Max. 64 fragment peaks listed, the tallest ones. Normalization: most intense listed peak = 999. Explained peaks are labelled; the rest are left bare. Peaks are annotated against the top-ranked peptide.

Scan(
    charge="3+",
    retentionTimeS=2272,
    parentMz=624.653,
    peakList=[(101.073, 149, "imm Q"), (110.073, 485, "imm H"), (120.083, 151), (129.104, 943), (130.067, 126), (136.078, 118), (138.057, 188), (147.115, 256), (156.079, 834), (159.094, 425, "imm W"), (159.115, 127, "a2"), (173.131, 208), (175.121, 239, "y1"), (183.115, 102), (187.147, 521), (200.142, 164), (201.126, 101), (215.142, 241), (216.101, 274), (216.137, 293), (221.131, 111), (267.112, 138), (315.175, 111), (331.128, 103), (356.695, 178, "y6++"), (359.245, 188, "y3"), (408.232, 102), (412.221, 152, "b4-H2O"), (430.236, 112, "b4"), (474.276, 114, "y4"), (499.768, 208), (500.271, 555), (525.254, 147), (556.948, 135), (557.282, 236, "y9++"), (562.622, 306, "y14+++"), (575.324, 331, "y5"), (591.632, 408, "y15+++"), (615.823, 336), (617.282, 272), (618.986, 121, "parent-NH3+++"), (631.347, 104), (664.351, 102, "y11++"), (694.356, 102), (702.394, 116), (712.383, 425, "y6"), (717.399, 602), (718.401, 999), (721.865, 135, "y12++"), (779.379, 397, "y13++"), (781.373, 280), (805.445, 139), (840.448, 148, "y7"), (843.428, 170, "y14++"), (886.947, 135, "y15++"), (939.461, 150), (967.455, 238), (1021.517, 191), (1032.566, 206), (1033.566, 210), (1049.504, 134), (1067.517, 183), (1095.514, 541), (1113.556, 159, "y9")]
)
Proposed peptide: VSKDDTLSWQHTDAIR
Probability: 0.99
PTMs: none
Cleavages seen: 12 of 15
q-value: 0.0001

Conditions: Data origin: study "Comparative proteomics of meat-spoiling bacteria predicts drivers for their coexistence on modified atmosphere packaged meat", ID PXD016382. Experimental condition: material: bacterial cells; medium: meat simulation medium; time: exponential growth phase. Proteolysis was carried out with trypsin. Instrument = Q Exactive HF-X; fragmentation = HCD.